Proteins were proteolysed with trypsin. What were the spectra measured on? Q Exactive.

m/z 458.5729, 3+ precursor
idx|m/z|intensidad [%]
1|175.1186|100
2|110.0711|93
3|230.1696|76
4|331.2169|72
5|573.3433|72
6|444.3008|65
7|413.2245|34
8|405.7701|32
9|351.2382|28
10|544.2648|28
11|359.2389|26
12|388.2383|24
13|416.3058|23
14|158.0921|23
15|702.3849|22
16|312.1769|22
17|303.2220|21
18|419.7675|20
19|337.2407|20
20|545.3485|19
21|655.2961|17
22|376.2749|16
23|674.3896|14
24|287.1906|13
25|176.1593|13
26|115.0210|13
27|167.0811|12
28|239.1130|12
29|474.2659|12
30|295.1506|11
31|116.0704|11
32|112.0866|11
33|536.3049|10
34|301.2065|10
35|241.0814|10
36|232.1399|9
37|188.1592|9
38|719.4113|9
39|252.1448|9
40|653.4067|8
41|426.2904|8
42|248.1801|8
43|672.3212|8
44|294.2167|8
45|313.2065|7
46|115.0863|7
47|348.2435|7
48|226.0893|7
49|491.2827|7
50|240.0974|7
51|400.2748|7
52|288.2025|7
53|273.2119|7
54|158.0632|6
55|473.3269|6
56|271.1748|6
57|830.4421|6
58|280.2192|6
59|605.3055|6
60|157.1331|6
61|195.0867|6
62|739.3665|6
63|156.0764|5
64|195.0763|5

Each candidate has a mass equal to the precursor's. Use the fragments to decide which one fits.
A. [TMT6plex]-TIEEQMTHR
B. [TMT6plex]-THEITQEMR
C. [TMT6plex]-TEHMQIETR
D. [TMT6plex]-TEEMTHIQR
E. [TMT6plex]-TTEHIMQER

Candidate A.

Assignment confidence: 0.99
What each peak is:
ion	m/z
y1	175.1186
immonium H	110.0711
intact tag	230.1696
b1	331.2169
b3	573.3433
b2	444.3008
y3	413.2245
y4	544.2648
a2	416.3058
y1-NH3	158.0921
b4	702.3849
y2	312.1769
a1	303.2220
a3	545.3485
y5-NH3	655.2961
a4	674.3896
internal TH	239.1130
y2-NH3	295.1506
immonium R-NH3	112.0866
b2-H2O	426.2904
y5	672.3212
b5	830.4421